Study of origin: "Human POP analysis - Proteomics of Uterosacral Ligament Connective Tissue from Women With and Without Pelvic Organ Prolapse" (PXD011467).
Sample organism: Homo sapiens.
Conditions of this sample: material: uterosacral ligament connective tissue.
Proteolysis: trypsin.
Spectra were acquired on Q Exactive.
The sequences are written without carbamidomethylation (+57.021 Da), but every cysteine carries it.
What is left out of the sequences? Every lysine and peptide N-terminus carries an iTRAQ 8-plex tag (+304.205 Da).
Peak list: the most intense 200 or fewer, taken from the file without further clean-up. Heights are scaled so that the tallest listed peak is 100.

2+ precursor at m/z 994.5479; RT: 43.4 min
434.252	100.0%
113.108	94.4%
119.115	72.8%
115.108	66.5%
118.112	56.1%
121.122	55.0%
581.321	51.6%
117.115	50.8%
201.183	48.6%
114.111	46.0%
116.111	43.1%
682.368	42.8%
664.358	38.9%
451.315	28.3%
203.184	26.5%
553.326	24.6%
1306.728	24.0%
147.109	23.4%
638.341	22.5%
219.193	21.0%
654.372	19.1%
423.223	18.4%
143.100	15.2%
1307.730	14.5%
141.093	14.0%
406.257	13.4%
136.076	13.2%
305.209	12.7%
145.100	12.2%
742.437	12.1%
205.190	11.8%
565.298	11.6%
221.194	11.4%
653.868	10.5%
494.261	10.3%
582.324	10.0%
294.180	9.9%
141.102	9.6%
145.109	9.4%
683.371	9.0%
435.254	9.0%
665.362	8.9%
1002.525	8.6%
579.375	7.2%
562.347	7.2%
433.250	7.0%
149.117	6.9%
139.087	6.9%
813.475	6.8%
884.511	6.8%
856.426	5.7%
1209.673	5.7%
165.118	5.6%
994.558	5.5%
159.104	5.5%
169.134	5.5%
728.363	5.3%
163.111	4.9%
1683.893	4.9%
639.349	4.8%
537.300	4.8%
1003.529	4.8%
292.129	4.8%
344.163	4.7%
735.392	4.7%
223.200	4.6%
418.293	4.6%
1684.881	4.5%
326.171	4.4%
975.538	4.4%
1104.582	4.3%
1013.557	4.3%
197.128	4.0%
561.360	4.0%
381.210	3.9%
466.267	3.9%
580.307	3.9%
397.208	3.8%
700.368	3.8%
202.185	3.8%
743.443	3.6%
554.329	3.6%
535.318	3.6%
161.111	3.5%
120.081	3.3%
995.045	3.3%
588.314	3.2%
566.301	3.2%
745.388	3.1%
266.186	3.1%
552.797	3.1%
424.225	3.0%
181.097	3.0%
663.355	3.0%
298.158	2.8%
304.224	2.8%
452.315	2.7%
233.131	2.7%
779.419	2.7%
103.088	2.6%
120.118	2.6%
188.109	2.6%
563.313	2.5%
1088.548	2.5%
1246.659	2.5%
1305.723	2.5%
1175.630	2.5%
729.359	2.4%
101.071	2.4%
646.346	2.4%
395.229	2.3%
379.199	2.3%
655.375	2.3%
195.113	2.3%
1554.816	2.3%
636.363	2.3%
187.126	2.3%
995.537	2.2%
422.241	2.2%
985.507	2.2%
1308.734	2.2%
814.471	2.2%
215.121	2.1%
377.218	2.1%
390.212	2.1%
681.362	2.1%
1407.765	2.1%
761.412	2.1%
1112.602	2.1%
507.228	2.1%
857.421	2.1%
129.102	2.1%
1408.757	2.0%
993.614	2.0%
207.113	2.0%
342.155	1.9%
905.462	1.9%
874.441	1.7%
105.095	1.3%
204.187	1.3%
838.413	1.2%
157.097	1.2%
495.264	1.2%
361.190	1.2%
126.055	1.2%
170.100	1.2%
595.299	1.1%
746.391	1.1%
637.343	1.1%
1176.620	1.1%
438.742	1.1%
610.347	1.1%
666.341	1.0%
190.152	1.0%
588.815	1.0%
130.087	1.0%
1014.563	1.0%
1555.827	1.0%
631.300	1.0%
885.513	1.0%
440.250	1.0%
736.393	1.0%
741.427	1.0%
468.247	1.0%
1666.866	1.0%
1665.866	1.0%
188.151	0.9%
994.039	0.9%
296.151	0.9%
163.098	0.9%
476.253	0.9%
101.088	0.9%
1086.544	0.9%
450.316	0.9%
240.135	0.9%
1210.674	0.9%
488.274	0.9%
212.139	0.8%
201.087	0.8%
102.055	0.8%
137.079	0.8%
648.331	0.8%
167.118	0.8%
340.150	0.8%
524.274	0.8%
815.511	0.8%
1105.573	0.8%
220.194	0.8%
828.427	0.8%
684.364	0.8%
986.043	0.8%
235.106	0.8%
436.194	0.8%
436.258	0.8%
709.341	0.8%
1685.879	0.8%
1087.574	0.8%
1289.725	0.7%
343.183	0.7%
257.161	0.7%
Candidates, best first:
* EFTPPVQ[+0.9840]AAYQK	very strong
Modified residues: deamidation on Q7
Molecular formula: C78[13C]14H142N20[15N]2O26
Calculated mass: 1987.0876 Da
Intensity explained: 69%
Bonds covered: 10 of 11
From protein: Hemoglobin subunit beta (HBB, P68871)
Position in protein: 122-133
Precursor neutral mass: 1987.081 Da
Residues whose order the peaks leave open: P5-V6
Fragment annotation:
mz,ion
101.071,imm. Q
102.055,imm. E
113.108,reporter ion
114.111,reporter ion
115.108,reporter ion
116.111,reporter ion
117.115,reporter ion
118.112,reporter ion
119.115,reporter ion
120.118,reporter ion
121.122,reporter ion
136.076,imm. Y
137.079,imm. Y iso1
167.118,internal PP-CO
169.134,internal PV-CO
195.113,internal PP
197.128,internal PV
201.087,internal Q[+0.9840]A
207.113,internal AY-CO
235.106,internal AY
292.129,internal YQ
294.180,internal PPV
305.209,cleaved tag
326.171,internal PVQ[+0.9840]
395.229,internal TPPV
397.208,internal PVQ[+0.9840]A
406.257,a1
423.223,internal PPVQ[+0.9840]
424.225,internal PPVQ[+0.9840] iso1
434.252,b1
435.254,b1 iso1
436.258,b1 iso2
451.315,y1
452.315,y1 iso1
468.247,internal PVQ[+0.9840]AA
494.261,internal PPVQ[+0.9840]A
495.264,internal PPVQ[+0.9840]A iso1
553.326,a2
554.329,a2 iso1
561.360,y2-H2O
562.347,y2-NH3
563.313,b2-H2O
565.298,internal PPVQ[+0.9840]AA
566.301,internal PPVQ[+0.9840]AA iso1
579.375,y2
581.321,b2
582.324,b2 iso1
653.868,y9²⁺
654.372,a3
655.375,a3 iso1
664.358,b3-H2O
665.362,b3-H2O iso1
682.368,b3
683.371,b3 iso1
742.437,y3
743.443,y3 iso1
761.412,b4-H2O
779.419,b4
813.475,y4
884.511,y5
885.513,y5 iso1
975.538,b6
986.043,precursor-NH3²⁺
1013.557,y6
1014.563,y6 iso1
1104.582,b7
1175.630,b8
1209.673,y8
1210.674,y8 iso1
1246.659,b9
1306.728,y9
1307.730,y9 iso1
1308.734,y9 iso2
1407.765,y10
1408.757,y10 iso1